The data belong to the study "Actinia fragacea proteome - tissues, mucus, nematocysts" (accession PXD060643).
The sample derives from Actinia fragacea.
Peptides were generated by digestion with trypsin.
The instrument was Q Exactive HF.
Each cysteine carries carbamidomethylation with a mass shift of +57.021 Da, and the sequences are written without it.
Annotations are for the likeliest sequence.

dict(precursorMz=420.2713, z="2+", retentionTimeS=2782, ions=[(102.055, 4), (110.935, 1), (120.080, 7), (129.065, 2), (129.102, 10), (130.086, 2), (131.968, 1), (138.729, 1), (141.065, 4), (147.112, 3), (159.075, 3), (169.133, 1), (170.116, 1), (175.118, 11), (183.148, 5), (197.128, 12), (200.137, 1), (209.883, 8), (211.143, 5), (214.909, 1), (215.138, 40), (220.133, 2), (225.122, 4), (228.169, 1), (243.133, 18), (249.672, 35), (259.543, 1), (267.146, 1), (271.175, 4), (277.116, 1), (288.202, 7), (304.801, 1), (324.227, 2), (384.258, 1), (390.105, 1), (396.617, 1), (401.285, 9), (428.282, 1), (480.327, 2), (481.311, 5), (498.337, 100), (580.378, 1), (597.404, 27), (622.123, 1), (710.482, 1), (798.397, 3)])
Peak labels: 175.12 = y1; 288.20 = y2; 401.29 = y3; 498.34 = y4; 249.67 = y4^2+; 597.40 = y5; 710.48 = y6; 243.13 = b2; 271.18 = y2-17; 384.26 = y3-17; 480.33 = y4-18; 481.31 = y4-17; 580.38 = y5-17; 225.12 = b2-18; 102.06 = a1; 215.14 = a2; 169.13 = int VP-28; 183.15 = int PL-28; 197.13 = int VP; 211.14 = int PL; 324.23 = int PLL
Ranking:
  EIVPLLR (0.99)
PTMs: none
Share of listed intensity explained: 83%
Bond coverage: 6 of 6
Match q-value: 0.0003
Source protein: Uncharacterized protein LOC116290940 isoform X2 (LOC116290940, A0A6P8HMQ2)
Residues: 744-750
Neutral mass: 838.528 Da